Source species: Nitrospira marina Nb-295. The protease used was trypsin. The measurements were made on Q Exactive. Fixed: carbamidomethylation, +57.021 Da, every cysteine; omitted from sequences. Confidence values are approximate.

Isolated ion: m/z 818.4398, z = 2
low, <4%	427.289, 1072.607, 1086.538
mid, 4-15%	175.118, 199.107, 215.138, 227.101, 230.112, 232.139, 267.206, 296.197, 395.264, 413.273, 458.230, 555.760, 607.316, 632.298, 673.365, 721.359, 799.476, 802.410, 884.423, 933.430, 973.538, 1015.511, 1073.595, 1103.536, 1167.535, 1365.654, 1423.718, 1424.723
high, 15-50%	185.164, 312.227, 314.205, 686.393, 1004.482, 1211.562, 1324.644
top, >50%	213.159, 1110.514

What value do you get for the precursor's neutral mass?
Using (m/z − 1.00728) × 2, the mass is 1634.865 Da.

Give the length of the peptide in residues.
Peptide length = 14 residues.

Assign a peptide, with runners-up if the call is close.
IVVITPEYNPTAYR [firm, 99%]

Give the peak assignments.
y1 175.118, a2 185.164, internal TP 199.107, b2 213.159, internal IT 215.138, internal PE 227.101, internal VIT-H2O 296.197, b3 312.227, internal VIT 314.205, internal VVIT 413.273, y9^2 555.760, y5 607.316, y6 721.359, y7 884.423, y9 1110.514, y10 1211.562, y11 1324.644, y12 1423.718, y12+i 1424.723

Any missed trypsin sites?
The peptide contains none.

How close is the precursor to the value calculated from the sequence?
That is an error of -1.1 ppm, since the calculated m/z is 818.4407.

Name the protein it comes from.
Nitrate oxidoreductase, alpha subunit (nxrA, A0ABM8RCK9, Nitrospira defluvii), residues 333 to 346 (shared; other genes: 1).